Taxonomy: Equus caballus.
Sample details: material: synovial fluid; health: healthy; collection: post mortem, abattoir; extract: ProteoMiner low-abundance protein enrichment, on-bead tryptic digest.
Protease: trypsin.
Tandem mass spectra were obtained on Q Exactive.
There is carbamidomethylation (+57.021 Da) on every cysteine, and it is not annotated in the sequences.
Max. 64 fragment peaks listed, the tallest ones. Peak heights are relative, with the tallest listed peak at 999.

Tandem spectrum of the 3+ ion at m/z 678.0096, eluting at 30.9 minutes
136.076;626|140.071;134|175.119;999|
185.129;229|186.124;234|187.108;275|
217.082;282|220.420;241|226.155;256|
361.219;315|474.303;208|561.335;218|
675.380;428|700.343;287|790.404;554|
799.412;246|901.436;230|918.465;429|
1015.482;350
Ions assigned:
175.12: y1+
187.11: int(SV)
217.08: int(TD)
226.16: b2+
361.22: y3+
474.30: y4+
561.34: y5+
675.38: y6+
700.34: b6+
790.40: y7+
799.41: b7+
901.44: y8-NH3+
918.47: y8+
1015.48: b9+
Peptide call: KPSQMQVTDVQDNSISVR (very strong)
PTMs: none
Precursor mass error: +0.7 ppm
Share of listed intensity explained: 78%
Protein: Fibronectin (FN1, Q28377)
Cleavage: one end was not made by the enzyme
Residues the ladder does not order: K1-P2, S3-Q6, T8-D9, S16-V17